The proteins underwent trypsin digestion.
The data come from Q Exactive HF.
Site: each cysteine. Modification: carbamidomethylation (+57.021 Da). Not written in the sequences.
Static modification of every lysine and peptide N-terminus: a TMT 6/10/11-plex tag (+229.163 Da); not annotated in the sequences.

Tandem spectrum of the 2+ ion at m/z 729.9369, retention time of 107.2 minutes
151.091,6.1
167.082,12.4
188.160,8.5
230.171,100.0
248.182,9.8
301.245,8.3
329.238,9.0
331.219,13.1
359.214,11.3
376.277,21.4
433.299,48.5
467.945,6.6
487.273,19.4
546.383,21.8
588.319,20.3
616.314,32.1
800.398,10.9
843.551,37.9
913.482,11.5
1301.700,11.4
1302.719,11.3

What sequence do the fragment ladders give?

At charge 2+, a precursor m/z of 729.9369 gives a neutral mass of 1457.859 Da.

y series, C-terminal residue first, counted from water plus a proton (19.018):
y1 376.277: +357.259 = K(+229.16)
y2 433.299: +57.022 = G
y3 546.383: +113.084 = L/I
y 843.551: +297.168 = an open gap
From the final y ion to the whole peptide (MH+): 615.32 = an open gap

The b series goes from the N-terminus, and its starting value is a proton (1.007):
b1 359.214: +358.207 = E with the terminal +229.16
b2 487.273: +128.059 = Q
b3 616.314: +129.041 = E
b5 800.398: +184.084 = perhaps P + S (order unknown)
b6 913.482: +113.084 = L/I
Beyond the last b ion, up to the whole peptide (MH+, less water): 527.37 = an open gap

Putting the steps together: EQE[184.084 Da]LLGK. This is not a full sequence. Leu and Ile weigh the same, so both are written L.

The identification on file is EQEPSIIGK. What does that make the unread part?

- PS: calculated 184.085, observed 184.084
Its calculated mass is 1457.850 Da, and the precursor gives 1457.859.

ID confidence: 99%
Fragment annotation: [(230.171, "tag ion"), (433.299, "y2"), (843.551, "y6"), (616.314, "b3"), (546.383, "y3"), (376.277, "y1"), (588.319, "a3"), (487.273, "b2"), (331.219, "a1"), (913.482, "b6"), (359.214, "b1"), (800.398, "b5")]